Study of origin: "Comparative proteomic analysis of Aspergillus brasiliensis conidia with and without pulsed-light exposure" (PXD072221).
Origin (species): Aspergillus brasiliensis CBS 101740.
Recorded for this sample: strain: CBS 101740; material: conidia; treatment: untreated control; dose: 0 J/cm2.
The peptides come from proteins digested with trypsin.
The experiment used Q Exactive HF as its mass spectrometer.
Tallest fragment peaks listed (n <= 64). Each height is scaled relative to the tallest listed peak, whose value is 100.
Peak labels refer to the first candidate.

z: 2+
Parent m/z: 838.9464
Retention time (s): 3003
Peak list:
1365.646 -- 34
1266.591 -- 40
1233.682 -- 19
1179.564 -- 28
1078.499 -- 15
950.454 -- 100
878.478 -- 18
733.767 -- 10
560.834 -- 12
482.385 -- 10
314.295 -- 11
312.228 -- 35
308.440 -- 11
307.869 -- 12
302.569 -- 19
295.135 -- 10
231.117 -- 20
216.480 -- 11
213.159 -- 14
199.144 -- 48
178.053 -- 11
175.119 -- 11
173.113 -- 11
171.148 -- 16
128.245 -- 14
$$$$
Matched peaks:
mz,ion
175.119,y1 +R
950.454,y8
1078.499,y9 +Q
1179.564,y10 +T
1266.591,y11 +S
1365.646,y12 +V
199.144,b2 +VV
312.228,b3 +I
171.148,a2
213.159,int(VI)
Sequences that fit:
1. VVIVSTQPYSADEIR, probability 0.99
Mods: none; Elemental formula: C74H121N19O25; Monoisotopic mass: 1675.8781 Da; Intensity explained: 63%; Backbone bonds with an ion: 7 of 14; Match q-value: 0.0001; Precursor neutral mass: 1675.878 Da; Residues whose order the peaks leave open: P8-I14